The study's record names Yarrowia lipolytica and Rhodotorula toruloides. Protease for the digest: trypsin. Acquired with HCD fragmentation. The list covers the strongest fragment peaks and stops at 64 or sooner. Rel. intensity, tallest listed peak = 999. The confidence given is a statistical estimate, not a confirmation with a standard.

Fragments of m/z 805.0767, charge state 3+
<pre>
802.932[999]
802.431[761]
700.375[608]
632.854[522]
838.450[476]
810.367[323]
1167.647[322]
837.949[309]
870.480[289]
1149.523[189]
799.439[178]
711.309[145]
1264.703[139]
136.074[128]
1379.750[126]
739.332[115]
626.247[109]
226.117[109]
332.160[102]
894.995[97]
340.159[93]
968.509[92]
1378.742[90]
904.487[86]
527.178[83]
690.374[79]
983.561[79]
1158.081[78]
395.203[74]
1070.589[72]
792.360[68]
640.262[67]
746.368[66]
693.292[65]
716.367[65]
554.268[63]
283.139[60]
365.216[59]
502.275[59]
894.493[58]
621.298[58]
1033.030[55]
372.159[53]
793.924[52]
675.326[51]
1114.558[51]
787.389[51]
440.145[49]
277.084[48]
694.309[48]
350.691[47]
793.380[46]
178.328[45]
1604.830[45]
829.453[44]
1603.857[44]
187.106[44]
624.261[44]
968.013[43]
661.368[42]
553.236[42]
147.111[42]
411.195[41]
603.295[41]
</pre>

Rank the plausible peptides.
VSYEM[Oxidation]IAPQGGPPSIAVPTHFAK (prob. 99%)

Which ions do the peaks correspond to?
{"Imm-Y": 136.074, "y1": 147.111, "b2": 187.106, "int PQ": 226.117, "int EM[Oxidation]": 277.084, "int PQG": 283.139, "b3-H2O": 332.160, "int PQGG": 340.159, "y6++": 350.691, "y3": 365.216, "int YEM[Oxidation]": 440.145, "y4": 502.275, "int SYEM[Oxidation]": 527.178, "int PTHFA": 554.268, "b5": 626.247, "y12++": 632.854, "y13++": 661.368, "y6": 700.375, "b6": 739.332, "b7-CH4SO": 746.368, "b7-H2O": 792.360, "y16-NH3++": 793.924, "y7": 799.439, "y16++": 802.431, "y16++ M+1": 802.932, "b7": 810.367, "y17++": 837.949, "y17++ M+1": 838.450, "y8": 870.480, "y18++": 894.493, "y18++ M+1": 894.995, "y19++": 968.013, "y19++ M+1": 968.509, "y9": 983.561, "y10": 1070.589, "b11": 1149.523, "y11": 1167.647, "y12": 1264.703, "y14": 1378.742, "y14 M+1": 1379.750, "y16": 1603.857}

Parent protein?
Endonuclease (RHTO0S_18e00562g, A0A061BN16, Rhodotorula toruloides), residues 229 to 251 (shared; other genes: 2).